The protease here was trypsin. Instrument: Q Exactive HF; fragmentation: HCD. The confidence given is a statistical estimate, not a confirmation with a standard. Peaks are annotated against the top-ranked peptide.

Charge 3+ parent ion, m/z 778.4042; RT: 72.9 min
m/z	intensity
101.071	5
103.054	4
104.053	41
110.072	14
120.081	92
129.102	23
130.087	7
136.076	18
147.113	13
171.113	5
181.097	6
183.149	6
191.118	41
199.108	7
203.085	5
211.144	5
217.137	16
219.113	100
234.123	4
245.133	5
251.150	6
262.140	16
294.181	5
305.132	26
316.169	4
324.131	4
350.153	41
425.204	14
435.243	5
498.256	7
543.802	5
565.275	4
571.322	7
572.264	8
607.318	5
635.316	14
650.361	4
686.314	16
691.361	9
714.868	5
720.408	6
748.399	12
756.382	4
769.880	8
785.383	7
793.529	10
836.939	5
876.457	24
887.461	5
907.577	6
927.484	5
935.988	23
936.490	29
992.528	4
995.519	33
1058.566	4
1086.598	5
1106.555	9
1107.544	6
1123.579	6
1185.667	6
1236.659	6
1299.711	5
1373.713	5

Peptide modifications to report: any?
Negative.

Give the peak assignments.
y1 +K	147.11
y2 +D	262.14
y3 +Y	425.20
y5 +NF	686.31
y6 +V	785.38
y8 +PL	995.52
y9 +Q	1123.58
y10 +L	1236.66
y11 +H	1373.71
y14^2+ +LGE	836.94
y15^2+ +T	887.46
y16^2+ +P	935.99
y17^2+ +L	992.53
b2 +FA	219.11
b3 +M	350.15
y1-18	129.10
y1-17	130.09
y9-17	1106.56
y16-17^2+	927.48
a2	191.12
LG internal	171.11
PT-18 internal	181.10
LP-28 internal	183.15
PT internal	199.11
AM internal	203.09
LP internal	211.14
ML-28 internal	217.14
ML internal	245.13
HL internal	251.15
AML internal	316.17
GEH internal	324.13
PTLGE internal	498.26
PLVNF internal	571.32
PTLGEH internal	635.32
immonium Q	101.07
immonium M	104.05
immonium H	110.07
immonium F	120.08
immonium Y	136.08
y16^2+ 13C	936.49

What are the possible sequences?
1) FAMLPTLGEHLQPLVNFYDK (near certain, 99%)

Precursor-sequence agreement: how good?
We calculate m/z 778.4048, so the error is -0.8 ppm.

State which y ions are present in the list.
y1, y2, y3, y5, y6, y8, y9, y10, y11, y14, y15, y16 and y17.